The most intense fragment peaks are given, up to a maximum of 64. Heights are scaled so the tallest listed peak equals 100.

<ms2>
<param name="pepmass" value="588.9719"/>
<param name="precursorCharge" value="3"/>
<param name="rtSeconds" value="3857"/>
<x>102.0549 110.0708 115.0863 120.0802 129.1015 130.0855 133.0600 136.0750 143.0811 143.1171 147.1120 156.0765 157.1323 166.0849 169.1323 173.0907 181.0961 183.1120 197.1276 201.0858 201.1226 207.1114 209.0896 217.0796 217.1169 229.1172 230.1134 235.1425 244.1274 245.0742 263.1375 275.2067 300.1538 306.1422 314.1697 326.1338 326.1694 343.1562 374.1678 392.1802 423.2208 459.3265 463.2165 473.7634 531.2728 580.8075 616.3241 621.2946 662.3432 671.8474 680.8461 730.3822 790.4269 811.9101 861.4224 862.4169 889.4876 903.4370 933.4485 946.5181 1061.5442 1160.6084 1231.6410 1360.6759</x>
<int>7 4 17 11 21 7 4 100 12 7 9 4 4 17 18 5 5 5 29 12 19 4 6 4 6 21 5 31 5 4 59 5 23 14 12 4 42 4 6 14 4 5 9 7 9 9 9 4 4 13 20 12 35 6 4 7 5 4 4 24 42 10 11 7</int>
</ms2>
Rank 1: AAYVEAVDGVSEDALKK
How sure: 99%
Other possibilities: none
Mods: none | Theoretical neutral mass: 1763.8941 Da | Precursor mass error: -0.2 ppm | Share of listed intensity explained: 74% | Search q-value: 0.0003 | Protein's organism: Blautia producta | Measured neutral mass: 1763.894 Da
Fragment matches: {"136.0750": "imm(Y)", "263.1375": "int(YV)", "1061.5442": "y10+", "790.4269": "y7+", "235.1425": "int(YV-CO)", "946.5181": "y9+", "300.1538": "int(VEA)", "129.1015": "y1-H2O+", "229.1172": "int(VE)", "680.8461": "y13++", "201.1226": "int(VE-CO)", "115.0863": "a2+", "392.1802": "int(YVE)", "306.1422": "b3+", "671.8474": "y13-H2O++", "201.0858": "int(EA)", "143.0811": "b2+", "730.3822": "y14++", "1231.6410": "y12+", "1160.6084": "y11+", "531.2728": "y10++", "463.2165": "int(AYVE)", "147.1120": "y1+", "580.8075": "y11++", "616.3241": "y12++", "130.0855": "y1-NH3+", "102.0549": "imm(E)", "1360.6759": "y13+", "473.7634": "y9++", "374.1678": "int(YVE-H2O)", "811.9101": "y15++", "459.3265": "y4+", "173.0907": "int(EA-CO)", "889.4876": "y8+", "244.1274": "int(GVS)", "275.2067": "y2+", "217.0796": "int(SE)", "343.1562": "int(AVDG)", "245.0742": "int(ED)"}

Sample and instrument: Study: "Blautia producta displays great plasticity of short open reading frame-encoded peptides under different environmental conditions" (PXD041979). The specimen is from Blautia producta ATCC 27340 = DSM 2950. The protein sample was treated with trypsin for digestion. The technique used to fragment the peptides was HCD.